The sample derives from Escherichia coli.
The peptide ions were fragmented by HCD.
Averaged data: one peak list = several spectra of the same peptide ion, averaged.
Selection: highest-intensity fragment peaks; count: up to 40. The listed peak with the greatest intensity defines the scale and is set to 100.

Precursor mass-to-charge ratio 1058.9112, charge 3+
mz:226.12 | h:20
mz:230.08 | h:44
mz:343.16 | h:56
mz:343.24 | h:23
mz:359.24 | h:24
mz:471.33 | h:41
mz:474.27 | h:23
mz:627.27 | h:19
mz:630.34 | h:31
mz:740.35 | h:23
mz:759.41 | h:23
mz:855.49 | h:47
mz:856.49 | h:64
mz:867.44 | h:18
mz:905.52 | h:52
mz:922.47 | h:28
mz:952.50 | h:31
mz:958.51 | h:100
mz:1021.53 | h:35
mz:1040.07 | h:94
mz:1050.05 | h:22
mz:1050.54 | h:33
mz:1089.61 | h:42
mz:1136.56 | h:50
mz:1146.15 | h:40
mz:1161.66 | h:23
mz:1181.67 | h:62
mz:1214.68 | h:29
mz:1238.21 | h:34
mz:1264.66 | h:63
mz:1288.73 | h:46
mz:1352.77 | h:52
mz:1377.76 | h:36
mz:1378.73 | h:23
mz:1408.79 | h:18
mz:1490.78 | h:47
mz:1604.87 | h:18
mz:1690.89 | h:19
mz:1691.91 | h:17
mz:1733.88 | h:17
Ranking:
1) NDLQGATLAIVPGDPDRVEKIAALMDKPVK (confidence 0.90)
PTMs: none | Molecular formula: C139H236N38O44S | Calculated monoisotopic mass: 3173.7118 Da | Intensity explained: 42% | Protein: Uridine phosphorylase (udp, P12758) | Residues whose order the peaks leave open: N1-D2, G5-A6, P12-D14, P15-R17, V18-D26, P28-K30
Fragment matches: 1040.07: y19^2; 1181.67: y22^2; 343.16: b3; 905.52: y16^2; 1352.77: y26^2; 1288.73: y24^2; 230.08: b2; 1089.61: y20^2; 471.33: y4; 1146.15: y21^2; 1238.21: y23^2; 343.24: y3; 867.44: b17^2; 1733.88: b17